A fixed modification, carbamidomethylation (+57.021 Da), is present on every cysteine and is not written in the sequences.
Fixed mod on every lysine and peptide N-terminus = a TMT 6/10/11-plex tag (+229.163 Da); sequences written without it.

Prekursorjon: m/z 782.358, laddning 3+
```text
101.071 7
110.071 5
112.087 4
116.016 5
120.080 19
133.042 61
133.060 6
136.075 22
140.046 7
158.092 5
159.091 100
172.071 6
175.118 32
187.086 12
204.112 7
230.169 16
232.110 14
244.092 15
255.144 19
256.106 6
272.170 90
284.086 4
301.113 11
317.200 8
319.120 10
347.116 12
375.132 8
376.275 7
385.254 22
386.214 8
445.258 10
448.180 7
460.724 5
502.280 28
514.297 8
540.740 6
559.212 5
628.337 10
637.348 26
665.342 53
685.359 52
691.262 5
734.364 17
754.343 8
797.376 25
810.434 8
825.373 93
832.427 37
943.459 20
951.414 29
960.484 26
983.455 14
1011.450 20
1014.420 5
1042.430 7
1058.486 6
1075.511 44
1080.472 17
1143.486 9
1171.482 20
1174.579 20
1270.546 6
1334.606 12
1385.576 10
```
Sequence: SQGYCWCVDQFGNEIPR [0.99]
Theoretical neutral mass: 2344.0568 Da
Explained intensity: 84%
Backbone bonds with an ion: 16 of 16
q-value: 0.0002
Residues whose order the peaks leave open: none
Annotation: 101.071 [Q immonium]; 112.087 [R-NH3 immonium]; 120.080 [F immonium]; 133.042 [C(cam) immonium]; 136.075 [Y immonium]; 158.092 [y1-NH3]; 159.091 [W immonium]; 172.071 [int GN]; 175.118 [y1]; 230.169 [intact tag]; 244.092 [int DQ]; 255.144 [y2-NH3]; 272.170 [y2]; 301.113 [int GNE]; 317.200 [b1]; 319.120 [int CW-CO]; 347.116 [int CW]; 375.132 [int CVD]; 385.254 [y3]; 445.258 [b2]; 448.180 [int DQFG]; 502.280 [b3]; 514.297 [y4]; 628.337 [y5]; 637.348 [a4]; 665.342 [b4]; 685.359 [y6]; 797.376 [a5]; 825.373 [b5]; 832.427 [y7]; 943.459 [y8-NH3]; 960.484 [y8]; 983.455 [a6]; 1011.450 [b6]; 1058.486 [y9-NH3]; 1075.511 [y9]; 1143.486 [a7]; 1171.482 [b7]; 1174.579 [y10]; 1270.546 [b8]; 1334.606 [y11]; 1385.576 [b9]

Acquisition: The biological source of the sample is Nematostella vectensis. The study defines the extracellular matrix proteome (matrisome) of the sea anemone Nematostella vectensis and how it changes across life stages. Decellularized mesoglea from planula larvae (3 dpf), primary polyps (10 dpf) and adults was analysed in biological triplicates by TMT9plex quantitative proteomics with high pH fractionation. Sample conditions: material: decellularized mesoglea (extracellular matrix). The digestion used trypsin. Recorded on Q Exactive.